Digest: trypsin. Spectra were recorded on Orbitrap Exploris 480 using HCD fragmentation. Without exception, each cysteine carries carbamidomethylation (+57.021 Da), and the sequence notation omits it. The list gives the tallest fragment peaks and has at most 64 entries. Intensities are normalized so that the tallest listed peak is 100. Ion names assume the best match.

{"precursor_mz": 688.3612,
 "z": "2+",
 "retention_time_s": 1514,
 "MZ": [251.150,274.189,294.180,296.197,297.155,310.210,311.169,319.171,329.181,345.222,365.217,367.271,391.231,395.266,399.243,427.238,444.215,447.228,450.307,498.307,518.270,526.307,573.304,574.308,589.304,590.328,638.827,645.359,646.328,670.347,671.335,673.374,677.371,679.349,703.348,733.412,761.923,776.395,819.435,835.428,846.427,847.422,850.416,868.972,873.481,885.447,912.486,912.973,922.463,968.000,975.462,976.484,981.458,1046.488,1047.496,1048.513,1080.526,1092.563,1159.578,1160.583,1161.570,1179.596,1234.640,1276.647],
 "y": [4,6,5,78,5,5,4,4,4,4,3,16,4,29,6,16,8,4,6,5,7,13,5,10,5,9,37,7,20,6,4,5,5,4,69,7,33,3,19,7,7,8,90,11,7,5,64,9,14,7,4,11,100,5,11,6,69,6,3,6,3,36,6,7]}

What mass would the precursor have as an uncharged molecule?
1374.708 Da, obtained as 2 × (m/z − 1.00728).

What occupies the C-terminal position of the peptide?
R, that is, arginine.

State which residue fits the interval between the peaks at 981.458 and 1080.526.
With a residue mass of 99.068, valine (V) matches the gap of 99.068.

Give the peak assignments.
319.17 -> y3 +GSR; 447.23 -> y4 +Q; 518.27 -> y5 +A; 589.30 -> y6 +A; 646.33 -> y7 +G; 703.35 -> y8 +G; 850.42 -> y9 +F; 981.46 -> y10 +M; 1080.53 -> y11 +V; 1179.60 -> y12 +V; 1276.65 -> y13 +P; 638.83 -> y13²⁺; 296.20 -> b3 +VPV; 395.27 -> b4 +V; 526.31 -> b5 +M; 673.37 -> b6 +F; 367.27 -> a4; 498.31 -> a5; 427.24 -> internal-PVVM; 574.31 -> internal-PVVMF

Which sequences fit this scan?
VPVVMFGGAAQGSR (confidence 0.99)

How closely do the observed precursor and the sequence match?
Computed m/z 688.3612, giving 0.0 ppm error.

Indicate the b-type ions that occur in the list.
b3, b4, b5 and b6.

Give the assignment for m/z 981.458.
Assignment for m/z 981.458: y10, i.e. the last 10 residues (MFGGAAQGSR), charge 1+.

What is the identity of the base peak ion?
m/z 981.458 corresponds to y10, i.e. the last 10 residues (MFGGAAQGSR), charge 1+.